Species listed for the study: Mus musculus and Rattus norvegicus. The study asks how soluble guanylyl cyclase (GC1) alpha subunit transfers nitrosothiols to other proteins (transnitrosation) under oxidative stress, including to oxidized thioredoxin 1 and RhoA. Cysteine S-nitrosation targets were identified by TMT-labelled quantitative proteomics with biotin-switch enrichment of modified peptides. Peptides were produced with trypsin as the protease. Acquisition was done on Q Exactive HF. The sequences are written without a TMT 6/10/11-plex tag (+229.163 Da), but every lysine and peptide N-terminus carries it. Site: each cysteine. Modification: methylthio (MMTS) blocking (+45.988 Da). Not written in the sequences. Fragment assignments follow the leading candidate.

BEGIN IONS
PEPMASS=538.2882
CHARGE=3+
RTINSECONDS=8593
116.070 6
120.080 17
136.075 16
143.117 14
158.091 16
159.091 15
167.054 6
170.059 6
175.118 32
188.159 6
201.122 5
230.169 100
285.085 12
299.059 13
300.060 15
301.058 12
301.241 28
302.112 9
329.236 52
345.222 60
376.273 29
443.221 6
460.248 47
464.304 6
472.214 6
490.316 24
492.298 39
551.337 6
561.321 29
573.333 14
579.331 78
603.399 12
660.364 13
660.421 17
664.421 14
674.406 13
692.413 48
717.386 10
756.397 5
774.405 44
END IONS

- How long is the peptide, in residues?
  The peptide is 13 residues long.

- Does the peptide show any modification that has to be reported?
  Yes, specifically oxidation on M5.

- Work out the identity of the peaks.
  y1 +R = 175.12, y3 +GL = 345.22, y4 +D = 460.25, y5 +I = 573.33, y6 +S = 660.36, y7 +G = 717.39, y8 +G = 774.41, b1 +V = 329.24, b2 +Y = 492.30, b3 +S = 579.33, b4 +I = 692.41, y1-17 = 158.09, y4-17 = 443.22, y8-18 = 756.40, b3-18 = 561.32, b4-18 = 674.41, a1 = 301.24, a2 = 464.30, a3 = 551.34, a4 = 664.42, internal-SI = 201.12, immonium Y = 136.08, cleaved tag = 230.17

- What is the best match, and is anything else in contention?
  VYSIM(+15.99)GGSIDGLR
ID confidence: 99%